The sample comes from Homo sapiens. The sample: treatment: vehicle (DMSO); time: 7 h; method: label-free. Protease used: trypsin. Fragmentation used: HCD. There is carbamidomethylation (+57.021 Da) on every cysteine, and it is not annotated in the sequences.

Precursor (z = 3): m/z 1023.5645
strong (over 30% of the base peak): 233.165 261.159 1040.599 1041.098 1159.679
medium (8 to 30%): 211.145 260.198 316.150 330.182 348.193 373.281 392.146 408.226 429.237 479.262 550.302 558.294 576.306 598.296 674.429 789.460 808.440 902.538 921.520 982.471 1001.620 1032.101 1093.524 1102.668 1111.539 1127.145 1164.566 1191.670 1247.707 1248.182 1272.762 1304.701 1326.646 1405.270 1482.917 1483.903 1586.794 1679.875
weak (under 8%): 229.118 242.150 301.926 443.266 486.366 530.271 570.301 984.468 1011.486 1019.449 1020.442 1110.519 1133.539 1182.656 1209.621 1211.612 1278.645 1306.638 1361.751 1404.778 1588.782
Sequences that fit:
1) FLSLDLQGDPRESQPLLGTVIDGMLLLK (0.99)
Molecular formula: C138H230N34O42S
Intensity explained: 69%
Organism: Homo sapiens
Precursor neutral mass: 3067.672 Da
Stretches of unproven order: F1-L2, L6-D9, P10-Q14, P15-L16, G23-M24, L27-K28
What each peak is: int. PL at 211.145 | int. LD at 229.118 | a(2) at 233.165 | int. LQ at 242.150 | y(2) at 260.198 | b(2) at 261.159 | int. SLD at 316.150 | b(3)-18 at 330.182 | b(3) at 348.193 | y(3) at 373.281 | int. LSLD at 429.237 | b(4)-18 at 443.266 | y(4) at 486.366 | b(5)-18 at 558.294 | b(5) at 576.306 | int. PRESQ at 598.296 | y(6) at 674.429 | y(7) at 789.460 | y(8) at 902.538 | y(9) at 1001.620 | y(19)-17^2+ at 1032.101 | y(19)^2+ at 1040.599 | y(19)^2+ isotope at 1041.098 | y(10) at 1102.668 | y(11) at 1159.679 | y(12) at 1272.762 | y(24)^2+ at 1304.701 | y(26)^2+ at 1404.778 | b(26)^2+ at 1405.270 | y(14) at 1482.917 | b(14) at 1586.794
Probable co-eluting peptide: VGTDM[Oxidation]LEEQITAFEDYVQSMDVAAFNK, charge 3, m/z 1023.14; its peaks: y(3) at 408.226 | y(4) at 479.262 | y(5) at 550.302 | y(9) at 982.471